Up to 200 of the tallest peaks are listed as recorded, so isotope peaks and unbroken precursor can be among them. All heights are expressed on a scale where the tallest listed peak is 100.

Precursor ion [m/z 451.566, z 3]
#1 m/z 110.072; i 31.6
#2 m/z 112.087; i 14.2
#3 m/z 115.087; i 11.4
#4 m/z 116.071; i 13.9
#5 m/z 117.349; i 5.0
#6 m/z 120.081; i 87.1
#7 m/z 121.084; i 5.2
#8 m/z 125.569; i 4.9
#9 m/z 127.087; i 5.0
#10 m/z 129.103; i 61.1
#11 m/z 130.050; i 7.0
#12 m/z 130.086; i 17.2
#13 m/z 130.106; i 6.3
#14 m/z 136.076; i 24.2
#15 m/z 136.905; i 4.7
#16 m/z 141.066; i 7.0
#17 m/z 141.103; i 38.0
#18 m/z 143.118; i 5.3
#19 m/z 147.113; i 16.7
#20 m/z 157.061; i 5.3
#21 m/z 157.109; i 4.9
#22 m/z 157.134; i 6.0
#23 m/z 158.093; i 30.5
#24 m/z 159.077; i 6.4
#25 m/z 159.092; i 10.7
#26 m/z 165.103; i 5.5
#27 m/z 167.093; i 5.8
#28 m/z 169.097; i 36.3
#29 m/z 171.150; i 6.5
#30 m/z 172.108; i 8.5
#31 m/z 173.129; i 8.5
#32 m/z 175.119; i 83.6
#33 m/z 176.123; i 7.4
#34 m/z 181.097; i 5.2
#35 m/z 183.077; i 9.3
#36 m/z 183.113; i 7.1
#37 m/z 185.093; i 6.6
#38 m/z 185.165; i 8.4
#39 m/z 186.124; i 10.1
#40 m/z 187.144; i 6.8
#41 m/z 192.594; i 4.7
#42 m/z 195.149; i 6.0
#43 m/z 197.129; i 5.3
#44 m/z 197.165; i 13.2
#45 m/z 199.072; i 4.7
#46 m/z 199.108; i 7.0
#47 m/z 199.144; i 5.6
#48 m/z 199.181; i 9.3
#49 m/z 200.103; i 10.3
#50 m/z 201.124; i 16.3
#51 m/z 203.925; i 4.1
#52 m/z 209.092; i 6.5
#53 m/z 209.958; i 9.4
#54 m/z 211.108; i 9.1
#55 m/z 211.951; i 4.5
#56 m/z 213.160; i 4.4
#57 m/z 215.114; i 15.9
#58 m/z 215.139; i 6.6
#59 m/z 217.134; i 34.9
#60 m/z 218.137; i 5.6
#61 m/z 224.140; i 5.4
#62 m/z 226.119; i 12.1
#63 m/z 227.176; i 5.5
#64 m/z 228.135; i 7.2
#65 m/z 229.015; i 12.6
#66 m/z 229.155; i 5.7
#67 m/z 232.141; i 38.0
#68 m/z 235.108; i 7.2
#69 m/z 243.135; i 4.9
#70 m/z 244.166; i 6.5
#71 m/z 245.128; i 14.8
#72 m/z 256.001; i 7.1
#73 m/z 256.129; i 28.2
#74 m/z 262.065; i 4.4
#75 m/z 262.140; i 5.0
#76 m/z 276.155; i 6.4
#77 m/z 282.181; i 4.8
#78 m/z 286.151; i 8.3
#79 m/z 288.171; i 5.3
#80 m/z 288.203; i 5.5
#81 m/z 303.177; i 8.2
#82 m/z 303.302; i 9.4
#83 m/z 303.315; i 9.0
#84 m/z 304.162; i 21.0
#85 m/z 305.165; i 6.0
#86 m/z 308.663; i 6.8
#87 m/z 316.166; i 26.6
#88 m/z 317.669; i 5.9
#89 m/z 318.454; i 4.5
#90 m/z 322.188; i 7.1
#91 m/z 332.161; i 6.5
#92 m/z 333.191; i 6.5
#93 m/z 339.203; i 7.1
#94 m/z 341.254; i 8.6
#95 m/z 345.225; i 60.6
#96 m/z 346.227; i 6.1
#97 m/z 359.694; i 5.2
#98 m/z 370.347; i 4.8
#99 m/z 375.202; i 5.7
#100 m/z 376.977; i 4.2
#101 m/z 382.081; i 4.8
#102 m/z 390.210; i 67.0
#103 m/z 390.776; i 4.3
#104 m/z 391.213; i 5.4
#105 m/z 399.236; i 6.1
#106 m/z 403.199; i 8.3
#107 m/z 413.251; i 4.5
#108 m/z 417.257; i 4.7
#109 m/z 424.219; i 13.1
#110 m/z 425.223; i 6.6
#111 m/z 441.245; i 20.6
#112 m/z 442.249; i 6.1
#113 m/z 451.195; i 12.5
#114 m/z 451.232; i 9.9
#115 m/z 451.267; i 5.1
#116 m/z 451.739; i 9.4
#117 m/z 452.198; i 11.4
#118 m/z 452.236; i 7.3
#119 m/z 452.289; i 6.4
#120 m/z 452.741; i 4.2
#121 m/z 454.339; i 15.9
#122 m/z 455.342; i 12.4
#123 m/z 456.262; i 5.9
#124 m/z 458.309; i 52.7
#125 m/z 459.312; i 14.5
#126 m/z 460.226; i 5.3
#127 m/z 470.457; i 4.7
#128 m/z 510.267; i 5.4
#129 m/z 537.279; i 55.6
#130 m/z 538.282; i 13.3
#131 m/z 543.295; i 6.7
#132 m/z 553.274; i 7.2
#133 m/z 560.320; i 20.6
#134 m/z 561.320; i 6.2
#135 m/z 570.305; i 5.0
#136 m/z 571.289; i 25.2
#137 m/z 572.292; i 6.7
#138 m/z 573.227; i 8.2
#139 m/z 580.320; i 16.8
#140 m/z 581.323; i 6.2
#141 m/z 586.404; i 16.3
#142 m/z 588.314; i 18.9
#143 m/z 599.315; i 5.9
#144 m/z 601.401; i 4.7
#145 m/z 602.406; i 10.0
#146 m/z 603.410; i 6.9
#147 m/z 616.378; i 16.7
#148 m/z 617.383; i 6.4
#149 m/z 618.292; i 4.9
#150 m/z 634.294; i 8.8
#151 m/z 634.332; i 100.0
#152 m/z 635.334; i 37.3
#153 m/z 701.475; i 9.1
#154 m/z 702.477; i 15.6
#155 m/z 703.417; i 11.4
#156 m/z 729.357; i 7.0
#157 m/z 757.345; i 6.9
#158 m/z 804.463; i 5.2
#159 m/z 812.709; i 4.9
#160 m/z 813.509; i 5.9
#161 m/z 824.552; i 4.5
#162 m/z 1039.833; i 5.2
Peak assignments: 112.087 -> Imm-R-NH3, 120.081 -> Imm-F, 121.084 -> Imm-F 13C, 157.109 -> y1-H2O, 158.093 -> y1-NH3, 175.119 -> y1, 176.123 -> y1 13C, 186.124 -> b1, 215.114 -> y2-NH3, 232.141 -> y2, 256.129 -> b2-NH3, 286.151 -> y3-NH3, 303.177 -> y3, 308.663 -> y6-H2O++, 316.166 -> internal-PAF, 317.669 -> y6++, 332.161 -> internal-PFS, 390.210 -> y4, 391.213 -> y4 13C, 403.199 -> internal-SPAF, 413.251 -> a4, 424.219 -> b4-NH3, 425.223 -> b4-NH3 13C, 441.245 -> b4, 442.249 -> b4 13C, 537.279 -> y5, 538.282 -> y5 13C, 560.320 -> a5, 561.320 -> a5 13C, 570.305 -> b5-H2O, 571.289 -> b5-NH3, 572.292 -> b5-NH3 13C, 588.314 -> b5, 634.332 -> y6, 635.334 -> y6 13C
Likeliest peptide: [Carbamidomethyl]-KSPAFMPFSAGR, favoured; else K[Carbamidomethyl]SPAFMPFSAGR, outside chance
Same sequence; the site is what is uncertain.
Precursor neutral mass: 1351.676 Da

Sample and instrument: Sampled organism(s): Mus musculus. Sample conditions: strain: C57BL/6J; material: isolated lung alveolar type 2 cells; genotype: wild type (WT/CreERT). Enzyme used for proteolysis: trypsin. These are HCD spectra acquired on Q Exactive HF.